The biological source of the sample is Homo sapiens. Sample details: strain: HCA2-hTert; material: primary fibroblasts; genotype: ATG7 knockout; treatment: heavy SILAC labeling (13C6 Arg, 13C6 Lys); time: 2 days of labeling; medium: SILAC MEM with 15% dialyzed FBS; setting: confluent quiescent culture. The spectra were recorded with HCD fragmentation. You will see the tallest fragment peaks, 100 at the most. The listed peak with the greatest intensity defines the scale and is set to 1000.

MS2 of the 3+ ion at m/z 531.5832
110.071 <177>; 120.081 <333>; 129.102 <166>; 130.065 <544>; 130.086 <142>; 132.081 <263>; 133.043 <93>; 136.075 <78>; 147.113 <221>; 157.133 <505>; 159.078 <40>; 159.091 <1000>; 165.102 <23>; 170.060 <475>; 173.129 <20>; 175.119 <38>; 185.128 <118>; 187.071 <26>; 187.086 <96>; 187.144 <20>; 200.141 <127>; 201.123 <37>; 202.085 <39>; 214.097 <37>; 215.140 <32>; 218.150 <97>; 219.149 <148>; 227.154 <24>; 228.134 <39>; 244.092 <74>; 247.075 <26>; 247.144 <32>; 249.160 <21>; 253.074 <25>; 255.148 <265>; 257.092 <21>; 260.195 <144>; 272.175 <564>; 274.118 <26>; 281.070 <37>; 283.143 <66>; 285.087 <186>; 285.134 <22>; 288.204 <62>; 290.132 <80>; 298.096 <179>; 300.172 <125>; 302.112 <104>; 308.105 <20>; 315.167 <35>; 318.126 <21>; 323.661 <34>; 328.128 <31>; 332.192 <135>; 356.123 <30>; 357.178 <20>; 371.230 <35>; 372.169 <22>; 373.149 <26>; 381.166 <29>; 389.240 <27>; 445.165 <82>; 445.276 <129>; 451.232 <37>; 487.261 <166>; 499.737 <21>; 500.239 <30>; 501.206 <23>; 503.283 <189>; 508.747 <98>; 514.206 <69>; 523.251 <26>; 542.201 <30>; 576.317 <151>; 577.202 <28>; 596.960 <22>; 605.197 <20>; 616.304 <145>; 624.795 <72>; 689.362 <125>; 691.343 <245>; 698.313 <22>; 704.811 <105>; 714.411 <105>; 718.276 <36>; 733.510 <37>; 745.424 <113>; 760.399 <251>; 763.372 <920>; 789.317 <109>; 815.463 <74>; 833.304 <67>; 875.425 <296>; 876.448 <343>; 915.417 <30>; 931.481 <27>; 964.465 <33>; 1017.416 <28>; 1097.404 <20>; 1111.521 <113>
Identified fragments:
a2	157.133
immonium F	120.081
y6	691.343
y1	147.113
immonium H	110.071
y1-H2O	129.102
y5	576.317
y1-NH3	130.086
y3	332.192
y4	445.276
b2	185.128
y9	1111.521
b6	789.317
y11++	704.811
y2	218.150
immonium C(cam)	133.043
int C[+57.0215]HF	445.165
y10++	624.795
y2-NH3	201.123
y3-NH3	315.167
y8	964.465
int C[+57.0215]HFC[+57.0215]	605.197
Interpretation: ALC[+57.0215]HFC[+57.0215]IDMLNAK (confidence 99%)
Mods: carbamidomethylation on C3 and carbamidomethylation on C6
Formula: C68H109N19O19S3
Calculated mass: 1591.7309 Da
Share of listed intensity explained: 26%
Protein: Alpha-soluble NSF attachment protein (NAPA, P54920)
Position in protein: 210-222
Measured neutral mass: 1591.728 Da
Stretches of unproven order: A1-L2